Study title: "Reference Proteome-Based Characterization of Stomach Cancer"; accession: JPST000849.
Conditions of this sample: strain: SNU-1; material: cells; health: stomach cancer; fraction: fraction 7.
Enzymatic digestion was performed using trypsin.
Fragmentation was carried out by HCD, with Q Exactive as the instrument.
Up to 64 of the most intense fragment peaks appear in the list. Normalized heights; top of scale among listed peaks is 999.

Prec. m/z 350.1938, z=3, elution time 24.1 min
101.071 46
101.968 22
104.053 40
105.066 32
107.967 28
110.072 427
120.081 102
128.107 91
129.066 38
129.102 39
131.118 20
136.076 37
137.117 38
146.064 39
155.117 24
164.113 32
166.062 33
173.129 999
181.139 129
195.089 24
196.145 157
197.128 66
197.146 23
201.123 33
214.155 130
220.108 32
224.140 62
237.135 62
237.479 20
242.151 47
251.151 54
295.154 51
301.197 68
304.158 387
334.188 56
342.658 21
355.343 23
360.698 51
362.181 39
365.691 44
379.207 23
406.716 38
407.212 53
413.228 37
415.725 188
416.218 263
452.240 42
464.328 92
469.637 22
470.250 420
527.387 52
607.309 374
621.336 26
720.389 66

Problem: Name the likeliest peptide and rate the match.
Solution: SIQIHGTMR[+6.0201] (almost certain)

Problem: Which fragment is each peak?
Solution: 101.071 [imm. Q], 104.053 [imm. M], 110.072 [imm. H], 164.113 [y1-NH3], 173.129 [a2], 181.139 [y1], 195.089 [internal-HG], 201.123 [b2], 214.155 [internal-IQ-CO], 242.151 [internal-IQ], 251.151 [internal-IH], 295.154 [y2-NH3], 304.158 [y5²⁺], 360.698 [y6²⁺], 379.207 [internal-QIH], 413.228 [y3], 415.725 [y7-H2O²⁺], 416.218 [y7-NH3²⁺], 452.240 [y4-H2O], 470.250 [y4], 607.309 [y5], 720.389 [y6]

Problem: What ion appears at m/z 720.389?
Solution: You are looking at y6 at m/z 720.389, which corresponds to the last 6 residues (IHGTMR), charge 1+.

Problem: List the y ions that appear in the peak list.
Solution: y1, y3, y4, y5 and y6.

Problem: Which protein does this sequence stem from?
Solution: Extended synaptotagmin-2 (ESYT2, A0FGR8), residues 293 to 301.